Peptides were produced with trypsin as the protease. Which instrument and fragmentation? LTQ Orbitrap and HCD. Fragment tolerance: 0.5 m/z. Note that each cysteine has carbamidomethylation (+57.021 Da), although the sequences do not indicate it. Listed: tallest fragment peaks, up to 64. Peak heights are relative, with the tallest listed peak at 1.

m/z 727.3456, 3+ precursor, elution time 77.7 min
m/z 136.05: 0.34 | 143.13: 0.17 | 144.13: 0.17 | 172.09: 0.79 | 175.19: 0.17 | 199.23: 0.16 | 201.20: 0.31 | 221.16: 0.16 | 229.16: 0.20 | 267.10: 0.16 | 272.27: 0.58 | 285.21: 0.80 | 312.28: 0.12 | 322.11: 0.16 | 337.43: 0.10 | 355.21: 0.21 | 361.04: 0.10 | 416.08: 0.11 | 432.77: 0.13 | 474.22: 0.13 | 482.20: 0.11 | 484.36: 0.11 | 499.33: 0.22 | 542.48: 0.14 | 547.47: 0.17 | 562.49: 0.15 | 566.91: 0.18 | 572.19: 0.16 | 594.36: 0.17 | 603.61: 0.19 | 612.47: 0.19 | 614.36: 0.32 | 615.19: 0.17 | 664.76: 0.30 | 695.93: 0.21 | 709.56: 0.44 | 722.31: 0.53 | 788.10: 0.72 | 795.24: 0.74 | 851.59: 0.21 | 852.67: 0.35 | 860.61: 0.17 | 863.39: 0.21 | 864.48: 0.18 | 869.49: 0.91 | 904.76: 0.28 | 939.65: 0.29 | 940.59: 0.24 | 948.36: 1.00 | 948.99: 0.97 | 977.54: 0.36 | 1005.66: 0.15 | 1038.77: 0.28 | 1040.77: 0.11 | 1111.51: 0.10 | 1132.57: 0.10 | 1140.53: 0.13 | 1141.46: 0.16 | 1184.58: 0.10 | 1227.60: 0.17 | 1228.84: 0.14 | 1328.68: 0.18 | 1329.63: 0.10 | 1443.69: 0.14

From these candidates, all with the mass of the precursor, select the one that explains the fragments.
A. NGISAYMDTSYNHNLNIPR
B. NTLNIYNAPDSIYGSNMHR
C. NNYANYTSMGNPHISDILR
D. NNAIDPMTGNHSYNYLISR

The answer is A. The b and y ion matches total 21 for A, 7 for B, 5 for C and 3 for D.

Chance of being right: 0.99
Matched peaks:
136.05 → immonium Y
172.09 → b2
175.19 → y1
267.10 → b3-H2O
272.27 → y2
285.21 → b3
355.21 → b4-NH3
499.33 → y4
594.36 → y5-H2O
612.47 → y5
614.36 → y10(2+)
722.31 → y12(2+)
788.10 → y13(2+)
860.61 → y14-H2O(2+)
863.39 → y7
869.49 → y14(2+)
939.65 → y16-H2O(2+)
948.36 → y16(2+)
977.54 → y8
1140.53 → y9
1227.60 → y10
1328.68 → y11
1329.63 → y11 M+1
1443.69 → y12